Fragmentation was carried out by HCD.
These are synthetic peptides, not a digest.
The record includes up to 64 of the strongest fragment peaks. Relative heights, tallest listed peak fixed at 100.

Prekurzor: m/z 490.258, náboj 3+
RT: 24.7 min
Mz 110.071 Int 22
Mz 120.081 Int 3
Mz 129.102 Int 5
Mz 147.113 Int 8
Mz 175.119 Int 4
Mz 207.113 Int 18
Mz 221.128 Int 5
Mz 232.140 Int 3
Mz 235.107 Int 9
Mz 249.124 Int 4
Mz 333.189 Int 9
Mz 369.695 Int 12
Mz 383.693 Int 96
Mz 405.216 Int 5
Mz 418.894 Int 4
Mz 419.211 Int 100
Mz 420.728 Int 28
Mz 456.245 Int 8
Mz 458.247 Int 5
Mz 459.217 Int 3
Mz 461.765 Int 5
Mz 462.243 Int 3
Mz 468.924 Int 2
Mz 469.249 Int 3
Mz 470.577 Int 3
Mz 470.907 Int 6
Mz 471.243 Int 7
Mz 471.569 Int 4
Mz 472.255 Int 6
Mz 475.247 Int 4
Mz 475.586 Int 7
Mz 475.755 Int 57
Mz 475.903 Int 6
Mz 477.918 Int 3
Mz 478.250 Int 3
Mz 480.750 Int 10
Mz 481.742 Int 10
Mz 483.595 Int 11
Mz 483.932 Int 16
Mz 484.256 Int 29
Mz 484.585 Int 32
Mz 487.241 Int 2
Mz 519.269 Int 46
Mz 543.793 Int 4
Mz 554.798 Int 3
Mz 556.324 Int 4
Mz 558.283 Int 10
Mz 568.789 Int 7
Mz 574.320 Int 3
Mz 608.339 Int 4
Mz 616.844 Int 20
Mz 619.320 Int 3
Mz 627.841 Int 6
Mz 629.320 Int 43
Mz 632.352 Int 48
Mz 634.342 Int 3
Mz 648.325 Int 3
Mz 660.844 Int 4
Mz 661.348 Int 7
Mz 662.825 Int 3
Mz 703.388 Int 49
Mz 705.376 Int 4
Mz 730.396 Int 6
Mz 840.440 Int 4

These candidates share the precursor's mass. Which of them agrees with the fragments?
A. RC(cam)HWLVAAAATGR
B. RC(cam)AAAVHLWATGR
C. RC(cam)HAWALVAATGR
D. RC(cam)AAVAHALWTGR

The answer is D. Count of matched b and y ions: 6 for A, 11 for B, 6 for C and 17 for D.

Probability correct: 99%
Fragment annotation: {"175.119": "y(1)", "232.140": "y(2)", "333.189": "y(3)", "519.269": "y(4)", "632.352": "y(5)", "703.388": "y(6)", "840.440": "y(7)", "420.728": "y(7)++", "456.245": "y(8)++", "459.217": "b(4)", "558.283": "b(5)", "629.320": "b(6)", "383.693": "b(7)++", "419.211": "b(8)++", "475.755": "b(9)++", "568.789": "b(10)++", "619.320": "b(11)++", "648.325": "y(12)-NH3++", "484.256": "precursor-H2O+++", "484.585": "precursor-NH3+++", "472.255": "int. ALWT", "110.071": "imm(H)"}